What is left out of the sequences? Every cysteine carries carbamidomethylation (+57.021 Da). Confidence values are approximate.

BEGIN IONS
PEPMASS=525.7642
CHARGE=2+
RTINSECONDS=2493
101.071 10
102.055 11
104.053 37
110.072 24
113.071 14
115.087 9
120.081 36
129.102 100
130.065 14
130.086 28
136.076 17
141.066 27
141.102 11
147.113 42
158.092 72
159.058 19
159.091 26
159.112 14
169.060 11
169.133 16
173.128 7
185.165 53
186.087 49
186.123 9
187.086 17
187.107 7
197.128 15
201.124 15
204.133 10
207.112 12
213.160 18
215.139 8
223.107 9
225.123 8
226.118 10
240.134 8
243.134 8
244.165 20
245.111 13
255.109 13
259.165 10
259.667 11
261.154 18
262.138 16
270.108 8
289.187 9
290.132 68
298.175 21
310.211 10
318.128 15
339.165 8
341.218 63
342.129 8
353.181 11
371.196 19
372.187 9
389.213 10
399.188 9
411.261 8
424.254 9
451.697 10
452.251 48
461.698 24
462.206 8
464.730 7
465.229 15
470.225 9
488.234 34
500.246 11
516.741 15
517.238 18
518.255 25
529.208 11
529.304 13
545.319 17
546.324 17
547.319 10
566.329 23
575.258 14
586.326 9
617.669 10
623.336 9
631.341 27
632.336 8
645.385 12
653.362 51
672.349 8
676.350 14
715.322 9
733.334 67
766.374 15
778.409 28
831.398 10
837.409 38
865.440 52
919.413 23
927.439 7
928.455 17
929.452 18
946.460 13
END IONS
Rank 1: NASFLEQNK, confident, 99%
Theoretical neutral mass: 1049.5142 Da
Explained intensity: 28%
Backbone bonds with an ion: 7 of 8
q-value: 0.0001
Observed mass: 1049.514 Da
Order taken from the database: N1-A2
Identified fragments: 129.102 y(1)-H2O, 158.092 a(2), 865.440 y(7), 186.087 b(2), 147.113 y(1), 120.081 imm. F, 778.409 y(6), 130.086 y(1)-NH3, 631.341 y(5), 518.255 y(4), 261.154 y(2), 255.109 b(3)-H2O, 500.246 y(4)-H2O, 102.055 imm. E, 169.060 b(2)-NH3, 101.071 imm. Q, 389.213 y(3), 372.187 y(3)-NH3
Probable co-eluting peptide: VLAGQEYAAK [z=2] - 213.160 b(2), 289.187 y(3), 341.218 b(4), 452.251 y(4), 766.374 y(7), 837.409 y(8)

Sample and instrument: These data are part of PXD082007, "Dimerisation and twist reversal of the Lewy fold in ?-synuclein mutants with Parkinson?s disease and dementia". The sample under study is from Homo sapiens. Sample conditions: material: brain; extract: sarkosyl-insoluble fraction; clinical group: Parkinson's disease; method: label-free LC-MS/MS, Q Exactive Plus. Enzyme: trypsin. Method used for fragmentation: HCD.